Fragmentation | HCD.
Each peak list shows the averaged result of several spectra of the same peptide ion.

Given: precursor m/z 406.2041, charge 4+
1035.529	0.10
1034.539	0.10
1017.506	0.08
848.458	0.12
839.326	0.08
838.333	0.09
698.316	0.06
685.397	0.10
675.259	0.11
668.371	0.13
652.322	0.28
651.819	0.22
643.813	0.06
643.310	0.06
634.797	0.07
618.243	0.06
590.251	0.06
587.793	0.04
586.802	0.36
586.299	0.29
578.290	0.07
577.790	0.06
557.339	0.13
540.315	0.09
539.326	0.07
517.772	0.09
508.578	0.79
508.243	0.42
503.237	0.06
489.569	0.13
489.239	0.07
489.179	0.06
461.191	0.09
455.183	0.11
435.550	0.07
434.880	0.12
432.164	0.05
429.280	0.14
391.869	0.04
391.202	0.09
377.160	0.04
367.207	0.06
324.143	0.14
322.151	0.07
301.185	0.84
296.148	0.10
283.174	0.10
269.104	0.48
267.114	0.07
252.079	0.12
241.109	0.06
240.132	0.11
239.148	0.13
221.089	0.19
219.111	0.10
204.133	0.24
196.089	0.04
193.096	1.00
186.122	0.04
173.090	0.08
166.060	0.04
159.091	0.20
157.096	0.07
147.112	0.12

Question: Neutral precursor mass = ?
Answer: The m/z less the proton mass (1.00728), all multiplied by 4, is 1620.787 Da.

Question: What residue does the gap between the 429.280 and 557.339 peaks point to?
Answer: They sit 128.059 apart, and that matches glutamine (Q) (residue mass 128.059).

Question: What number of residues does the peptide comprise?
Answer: Its length is 13 residues.

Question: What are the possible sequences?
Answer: VGYMHWYQQKPGK (99%)

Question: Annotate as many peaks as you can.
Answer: 193.096 is internal GY-CO, 301.185 is y3, 269.104 is internal MH, 508.243 is y12^3+, 586.802 is y9^2+ isotope, 586.299 is y9^2+, 652.322 is y10^2+ isotope, 204.133 is y2, 651.819 is y10^2+, 159.091 is imm. W, 221.089 is internal GY, 324.143 is internal HW, 429.280 is y4, 668.371 is y6-NH3, 557.339 is y5, 848.458 is y7, 147.112 is y1, 434.880 is y10^3+, 455.183 is internal MHW, 1035.529 is y8 isotope, 296.148 is internal HW-CO, 685.397 is y6, 283.174 is y3-H2O, 1034.539 is y8, 391.202 is y9^3+, 517.772 is y8^2+, 540.315 is y5-NH3, 1017.506 is y8-NH3, 578.290 is y9-NH3^2+ isotope, 157.096 is b2, 489.239 is y11^3+, 643.813 is y10-NH3^2+ isotope, 643.310 is y10-NH3^2+, 241.109 is internal MH-CO, 577.790 is y9-NH3^2+, 618.243 is internal YMHW, 432.164 is internal YMH, 186.122 is y2-H2O

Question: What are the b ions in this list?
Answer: b2.